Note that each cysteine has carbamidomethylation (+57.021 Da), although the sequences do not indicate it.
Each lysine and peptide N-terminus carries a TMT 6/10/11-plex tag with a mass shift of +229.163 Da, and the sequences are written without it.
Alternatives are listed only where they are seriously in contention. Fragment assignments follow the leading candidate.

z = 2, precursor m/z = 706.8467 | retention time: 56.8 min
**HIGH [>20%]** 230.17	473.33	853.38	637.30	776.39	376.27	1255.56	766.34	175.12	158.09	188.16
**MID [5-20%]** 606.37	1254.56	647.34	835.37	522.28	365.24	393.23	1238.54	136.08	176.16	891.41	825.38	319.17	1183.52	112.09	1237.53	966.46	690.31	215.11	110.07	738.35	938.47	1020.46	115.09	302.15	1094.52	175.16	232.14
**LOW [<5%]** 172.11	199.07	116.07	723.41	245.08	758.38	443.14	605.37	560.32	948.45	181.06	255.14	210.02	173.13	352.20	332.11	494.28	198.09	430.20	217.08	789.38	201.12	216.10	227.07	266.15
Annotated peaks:
112.09  Imm-R-NH3
136.08  Imm-Y
158.09  y1-NH3
175.12  y1
230.17  cleaved tag
255.14  y2-NH3
365.24  a1
393.23  b1
494.28  a2
522.28  b2
637.30  b3
647.34  y5
738.35  a4
758.38  y6-H2O
766.34  b4
776.39  y6
891.41  y7
1020.46  y8
First choice: YQ(deam)DQ(deam)DFLPR [99%]
Mods: deamidation on Q2 and deamidation on Q4
Molecular formula: C61[13C]4H94N13[15N]O21
Error: -2.4 ppm
Bond coverage: 5 of 8
Measured neutral mass: 1411.679 Da
Order not fixed by the main ion series: D5-P8

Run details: Sample organism: Homo sapiens. Sample conditions: strain: KKU-213; material: biliary tract cancer cells; extract: whole proteome. Digestion of the proteins employed trypsin. MS instrument: Q Exactive.